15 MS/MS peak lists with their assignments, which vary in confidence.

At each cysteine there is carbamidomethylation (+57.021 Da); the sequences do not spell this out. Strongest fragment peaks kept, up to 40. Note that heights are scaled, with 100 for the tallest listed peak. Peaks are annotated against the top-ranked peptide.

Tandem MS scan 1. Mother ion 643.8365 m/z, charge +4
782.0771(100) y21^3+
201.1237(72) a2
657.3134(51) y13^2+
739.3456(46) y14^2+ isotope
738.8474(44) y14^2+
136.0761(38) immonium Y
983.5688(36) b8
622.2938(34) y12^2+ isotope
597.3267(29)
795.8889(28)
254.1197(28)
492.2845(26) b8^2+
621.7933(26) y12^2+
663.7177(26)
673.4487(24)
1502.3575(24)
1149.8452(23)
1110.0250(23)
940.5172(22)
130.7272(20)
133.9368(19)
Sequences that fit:
  DIPRIFQLLYAGEGEARRPGDQA, probability 60%
Measured neutral mass: 2571.317 Da

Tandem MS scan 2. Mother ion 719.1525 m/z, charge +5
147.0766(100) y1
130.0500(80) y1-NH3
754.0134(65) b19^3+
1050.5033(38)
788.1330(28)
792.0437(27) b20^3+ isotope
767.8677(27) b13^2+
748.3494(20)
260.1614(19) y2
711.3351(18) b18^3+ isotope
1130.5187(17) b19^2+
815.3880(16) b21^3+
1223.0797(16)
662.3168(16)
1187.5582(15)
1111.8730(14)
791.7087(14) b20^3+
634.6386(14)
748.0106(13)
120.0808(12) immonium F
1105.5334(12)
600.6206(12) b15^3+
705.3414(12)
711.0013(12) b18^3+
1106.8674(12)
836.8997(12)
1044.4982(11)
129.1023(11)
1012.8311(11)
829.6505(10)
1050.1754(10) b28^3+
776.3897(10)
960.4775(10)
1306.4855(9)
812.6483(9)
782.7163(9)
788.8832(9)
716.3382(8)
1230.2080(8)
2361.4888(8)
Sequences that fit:
  DHNHALRARAYNDHQTTEEIAFSKGGLDPSIQ, probability 90%
Calculated mass: 3590.7251 Da
Explained intensity: 56%
Bond coverage: 9 of 31
Protein match: Rho guanine nucleotide exchange factor 1-like isoform X1 (LOC113497288, A0A7E5VW62)
Measured neutral mass: 3590.726 Da

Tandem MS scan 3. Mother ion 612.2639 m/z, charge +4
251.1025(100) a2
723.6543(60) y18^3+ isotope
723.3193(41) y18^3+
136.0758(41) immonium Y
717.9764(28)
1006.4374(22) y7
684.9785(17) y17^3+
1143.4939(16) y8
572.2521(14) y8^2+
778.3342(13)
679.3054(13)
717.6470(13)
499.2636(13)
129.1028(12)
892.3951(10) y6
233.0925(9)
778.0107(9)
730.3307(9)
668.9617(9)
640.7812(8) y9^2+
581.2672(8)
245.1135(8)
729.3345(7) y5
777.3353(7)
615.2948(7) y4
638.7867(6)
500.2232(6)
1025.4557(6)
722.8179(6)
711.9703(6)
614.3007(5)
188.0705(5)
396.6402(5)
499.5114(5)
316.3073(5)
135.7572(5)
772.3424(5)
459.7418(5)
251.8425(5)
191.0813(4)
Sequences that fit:
  DYDGRGGGPQYHHNYNNYRY, probability 90%
Calculated mass: 2445.0271 Da
Explained intensity: 60%
Bond coverage: 8 of 19
Protein match: Serine/arginine repetitive matrix protein 1-like (LOC113503657, A0A7E5WMZ1)
Measured neutral mass: 2445.026 Da

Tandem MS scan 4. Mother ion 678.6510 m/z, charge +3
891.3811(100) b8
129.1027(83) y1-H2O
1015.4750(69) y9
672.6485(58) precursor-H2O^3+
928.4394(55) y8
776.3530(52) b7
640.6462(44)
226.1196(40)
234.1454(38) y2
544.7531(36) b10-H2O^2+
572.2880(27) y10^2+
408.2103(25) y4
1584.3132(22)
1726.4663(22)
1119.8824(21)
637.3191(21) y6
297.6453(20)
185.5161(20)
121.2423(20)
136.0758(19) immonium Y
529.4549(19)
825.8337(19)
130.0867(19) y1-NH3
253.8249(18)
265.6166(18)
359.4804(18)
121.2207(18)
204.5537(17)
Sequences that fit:
  DRQTSSTDKSYQTQSSSK, probability 90%
Calculated mass: 2032.9298 Da
Explained intensity: 64%
Bond coverage: 7 of 17
Protein match: Titin isoform X1 (LOC113495447, A0A7E5VNR1)
Measured neutral mass: 2032.931 Da

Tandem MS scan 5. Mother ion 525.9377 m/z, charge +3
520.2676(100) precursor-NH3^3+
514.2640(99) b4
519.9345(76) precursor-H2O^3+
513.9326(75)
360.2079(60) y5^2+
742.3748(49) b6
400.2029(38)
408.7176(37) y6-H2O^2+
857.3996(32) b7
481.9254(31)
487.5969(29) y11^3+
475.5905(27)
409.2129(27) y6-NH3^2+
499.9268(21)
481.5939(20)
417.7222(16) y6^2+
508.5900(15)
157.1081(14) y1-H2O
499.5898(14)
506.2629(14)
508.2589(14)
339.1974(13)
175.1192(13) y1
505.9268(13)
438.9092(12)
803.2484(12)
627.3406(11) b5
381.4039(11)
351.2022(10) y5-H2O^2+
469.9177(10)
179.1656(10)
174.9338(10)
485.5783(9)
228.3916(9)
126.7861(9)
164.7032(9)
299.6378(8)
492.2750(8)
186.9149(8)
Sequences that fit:
  DERIIDDRRTMR, probability 90%
Calculated mass: 1574.7947 Da
Explained intensity: 58%
Bond coverage: 6 of 11
Protein match: Titin isoform X1 (LOC113495447, A0A7E5VNR1)
Measured neutral mass: 1574.791 Da

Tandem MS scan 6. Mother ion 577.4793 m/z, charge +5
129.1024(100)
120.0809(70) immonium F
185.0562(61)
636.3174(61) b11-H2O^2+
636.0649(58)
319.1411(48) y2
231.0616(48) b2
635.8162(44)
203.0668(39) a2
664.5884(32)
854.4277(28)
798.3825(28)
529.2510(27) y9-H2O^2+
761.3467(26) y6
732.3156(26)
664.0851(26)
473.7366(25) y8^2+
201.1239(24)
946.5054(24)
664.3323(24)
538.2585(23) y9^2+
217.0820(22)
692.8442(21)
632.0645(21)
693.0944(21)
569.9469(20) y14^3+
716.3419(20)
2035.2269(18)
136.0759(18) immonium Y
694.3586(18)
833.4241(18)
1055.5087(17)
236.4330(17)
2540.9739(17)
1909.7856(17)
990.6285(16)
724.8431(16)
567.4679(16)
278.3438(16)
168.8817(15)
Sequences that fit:
  DDILRFGTEELFKEDEGKEEAIHY, probability 90%
Calculated mass: 2882.3610 Da
Explained intensity: 34%
Bond coverage: 6 of 23
Protein match: Chromodomain-helicase-DNA-binding protein Mi-2 homolog isoform X1 (LOC113504594, A0A7E5WPT3)
Measured neutral mass: 2882.360 Da

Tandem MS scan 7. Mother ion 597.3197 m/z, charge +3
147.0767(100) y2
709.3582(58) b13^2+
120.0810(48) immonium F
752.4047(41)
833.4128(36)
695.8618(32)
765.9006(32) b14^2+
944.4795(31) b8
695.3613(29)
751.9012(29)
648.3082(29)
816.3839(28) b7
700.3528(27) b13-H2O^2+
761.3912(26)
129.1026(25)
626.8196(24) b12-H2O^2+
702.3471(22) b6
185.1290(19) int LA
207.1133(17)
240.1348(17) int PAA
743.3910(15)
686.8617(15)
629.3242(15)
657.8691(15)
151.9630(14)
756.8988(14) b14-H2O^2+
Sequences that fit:
  DLRSTENKPAASFLLAG, probability 90%
Calculated mass: 1788.9370 Da
Explained intensity: 55%
Bond coverage: 6 of 16
Protein match: Nucleoporin Nup43 (LOC113496447, A0A7E5VT44)
Measured neutral mass: 1788.937 Da

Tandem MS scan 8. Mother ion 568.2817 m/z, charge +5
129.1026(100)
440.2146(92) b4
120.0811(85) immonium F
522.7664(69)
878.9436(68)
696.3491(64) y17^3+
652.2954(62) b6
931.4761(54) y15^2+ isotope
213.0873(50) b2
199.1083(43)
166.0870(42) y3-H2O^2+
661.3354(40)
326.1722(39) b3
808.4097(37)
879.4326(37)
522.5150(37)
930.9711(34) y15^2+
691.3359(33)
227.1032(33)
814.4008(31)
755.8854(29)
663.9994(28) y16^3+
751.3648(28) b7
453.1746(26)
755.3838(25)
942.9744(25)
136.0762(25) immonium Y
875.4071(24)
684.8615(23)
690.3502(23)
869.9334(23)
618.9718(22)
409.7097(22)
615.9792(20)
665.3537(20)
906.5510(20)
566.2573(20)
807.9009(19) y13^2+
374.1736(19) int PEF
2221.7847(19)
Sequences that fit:
  DPLNPDVPEFVPLARRHEEYNDKS, probability 90%
Calculated mass: 2836.3780 Da
Explained intensity: 42%
Bond coverage: 8 of 23
Protein match: La-related protein 1-like (LOC113508673, A0A7E5X2W4)
Measured neutral mass: 2836.372 Da

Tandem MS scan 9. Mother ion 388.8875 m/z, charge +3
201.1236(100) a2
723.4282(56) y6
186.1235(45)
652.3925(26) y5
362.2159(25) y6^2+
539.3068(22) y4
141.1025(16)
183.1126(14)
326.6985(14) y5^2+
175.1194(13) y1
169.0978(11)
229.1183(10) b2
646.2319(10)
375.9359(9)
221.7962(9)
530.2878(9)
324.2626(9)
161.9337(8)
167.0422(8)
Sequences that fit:
  DLNVALNHLR, probability 99%
Calculated mass: 1163.6411 Da
Explained intensity: 64%
Bond coverage: 5 of 9
Protein match: non-specific serine/threonine protein kinase (LOC113508742, A0A7E5X328)
Measured neutral mass: 1163.641 Da

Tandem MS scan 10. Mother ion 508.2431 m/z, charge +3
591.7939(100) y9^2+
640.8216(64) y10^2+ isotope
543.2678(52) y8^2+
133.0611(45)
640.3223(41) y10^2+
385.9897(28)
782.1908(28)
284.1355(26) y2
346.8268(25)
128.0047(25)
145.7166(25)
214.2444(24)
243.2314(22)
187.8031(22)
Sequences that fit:
  DQPPPHHRHHHQ, probability 90%
Calculated mass: 1521.7086 Da
Explained intensity: 54%
Bond coverage: 4 of 11
Protein match: Ankyrin repeat domain-containing protein 17 isoform X1 (LOC113496677, A0A7E5VUF2)
Measured neutral mass: 1521.707 Da

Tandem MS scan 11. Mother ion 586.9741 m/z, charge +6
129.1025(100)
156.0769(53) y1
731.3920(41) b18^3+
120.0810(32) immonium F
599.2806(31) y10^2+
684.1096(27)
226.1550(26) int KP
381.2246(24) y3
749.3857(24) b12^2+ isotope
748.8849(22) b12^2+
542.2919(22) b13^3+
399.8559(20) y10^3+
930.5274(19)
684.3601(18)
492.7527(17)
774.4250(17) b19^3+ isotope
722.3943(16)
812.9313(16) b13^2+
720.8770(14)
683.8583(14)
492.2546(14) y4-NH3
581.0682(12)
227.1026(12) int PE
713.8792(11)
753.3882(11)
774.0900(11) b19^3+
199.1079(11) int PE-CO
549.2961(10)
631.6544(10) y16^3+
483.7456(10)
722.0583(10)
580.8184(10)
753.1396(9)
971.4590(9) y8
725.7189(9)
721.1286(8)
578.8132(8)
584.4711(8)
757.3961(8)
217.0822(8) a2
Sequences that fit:
  DEWRPAERVTQKKPKDNLKPEGEFEQPKH, probability 90%
Calculated mass: 3515.7910 Da
Explained intensity: 53%
Bond coverage: 7 of 28
Protein match: Titin isoform X1 (LOC113495447, A0A7E5VNR1)
Measured neutral mass: 3515.801 Da

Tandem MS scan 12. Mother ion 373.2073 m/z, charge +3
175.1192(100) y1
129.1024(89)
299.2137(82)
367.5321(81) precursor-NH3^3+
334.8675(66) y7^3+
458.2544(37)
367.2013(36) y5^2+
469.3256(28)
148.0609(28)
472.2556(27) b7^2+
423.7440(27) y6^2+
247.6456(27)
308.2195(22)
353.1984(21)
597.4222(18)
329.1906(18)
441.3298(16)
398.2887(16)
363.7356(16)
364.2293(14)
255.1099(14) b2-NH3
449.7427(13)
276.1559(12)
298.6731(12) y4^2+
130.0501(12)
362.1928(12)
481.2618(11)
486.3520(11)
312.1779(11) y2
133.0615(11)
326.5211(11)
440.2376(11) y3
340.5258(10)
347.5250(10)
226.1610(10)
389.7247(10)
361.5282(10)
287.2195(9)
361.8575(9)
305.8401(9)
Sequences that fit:
  DRLHRQHR, probability 99%
Calculated mass: 1116.6013 Da
Explained intensity: 39%
Bond coverage: 7 of 7
Protein match: E3 ubiquitin protein ligase (LOC113491748, A0A7E5V8V6)
Measured neutral mass: 1116.600 Da

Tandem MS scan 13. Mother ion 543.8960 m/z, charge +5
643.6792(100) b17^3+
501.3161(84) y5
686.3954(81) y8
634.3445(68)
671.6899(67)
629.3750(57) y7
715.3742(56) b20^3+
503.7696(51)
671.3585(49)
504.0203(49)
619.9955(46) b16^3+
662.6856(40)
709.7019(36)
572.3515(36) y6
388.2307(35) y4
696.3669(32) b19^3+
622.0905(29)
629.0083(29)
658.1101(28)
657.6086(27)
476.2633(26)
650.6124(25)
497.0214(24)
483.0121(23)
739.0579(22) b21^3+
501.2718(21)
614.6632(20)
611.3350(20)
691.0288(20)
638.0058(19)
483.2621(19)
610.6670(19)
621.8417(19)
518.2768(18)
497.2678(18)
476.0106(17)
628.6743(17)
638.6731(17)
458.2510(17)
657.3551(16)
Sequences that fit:
  DIQREYAQRRSRVAGAATGGALRAAA, probability 90%
Calculated mass: 2714.4437 Da
Explained intensity: 39%
Bond coverage: 7 of 25
Protein match: Conserved oligomeric Golgi complex subunit 3 (LOC113496363, A0A7E5VSN1)
Measured neutral mass: 2714.444 Da

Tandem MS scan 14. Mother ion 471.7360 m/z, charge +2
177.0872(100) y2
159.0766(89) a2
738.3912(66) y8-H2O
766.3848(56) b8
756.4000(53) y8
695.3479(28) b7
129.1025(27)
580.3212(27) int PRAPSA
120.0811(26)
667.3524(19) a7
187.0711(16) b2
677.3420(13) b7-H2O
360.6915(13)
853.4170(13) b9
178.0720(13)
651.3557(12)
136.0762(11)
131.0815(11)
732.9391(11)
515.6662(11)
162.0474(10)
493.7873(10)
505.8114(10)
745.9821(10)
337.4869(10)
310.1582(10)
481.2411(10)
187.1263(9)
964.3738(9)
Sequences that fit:
  DAPRAPSASA, probability 90%
Calculated mass: 941.4567 Da
Explained intensity: 68%
Bond coverage: 4 of 9
Protein match: Reticulon-like protein (LOC113497813, A0A7E5VYE6)
Measured neutral mass: 941.457 Da

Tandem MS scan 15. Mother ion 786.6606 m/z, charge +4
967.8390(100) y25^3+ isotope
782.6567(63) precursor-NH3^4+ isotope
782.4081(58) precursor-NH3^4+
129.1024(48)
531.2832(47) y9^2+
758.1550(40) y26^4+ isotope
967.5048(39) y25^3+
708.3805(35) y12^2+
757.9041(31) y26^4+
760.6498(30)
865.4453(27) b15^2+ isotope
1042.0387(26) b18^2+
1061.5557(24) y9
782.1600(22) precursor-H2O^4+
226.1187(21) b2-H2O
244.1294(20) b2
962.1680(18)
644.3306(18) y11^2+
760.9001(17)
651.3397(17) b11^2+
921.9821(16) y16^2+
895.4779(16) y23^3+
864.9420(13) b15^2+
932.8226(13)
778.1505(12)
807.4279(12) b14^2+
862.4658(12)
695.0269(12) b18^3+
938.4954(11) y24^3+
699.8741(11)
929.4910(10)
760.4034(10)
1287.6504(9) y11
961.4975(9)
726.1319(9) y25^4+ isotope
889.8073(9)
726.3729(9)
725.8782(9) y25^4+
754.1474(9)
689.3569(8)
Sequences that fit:
  DKSETKVERVEPKSDKPEPKTDRTEKS, probability 90%
Calculated mass: 3142.6106 Da
Explained intensity: 75%
Bond coverage: 9 of 26
Protein match: Uncharacterized protein LOC113496134 (LOC113496134, A0A7E5VRY9)
Measured neutral mass: 3142.613 Da

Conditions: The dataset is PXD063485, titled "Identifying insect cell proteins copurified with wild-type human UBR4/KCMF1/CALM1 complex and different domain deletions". Sample source (organism): Trichoplusia ni. Sample details: strain: High Five cells; material: purified recombinant human UBR4/KCMF1/CALM1 complex with copurified insect proteins; extract: HisTrap affinity and size-exclusion purification. Digested with Asp-N. Fragment spectra were generated by HCD and measured on Orbitrap Exploris 480.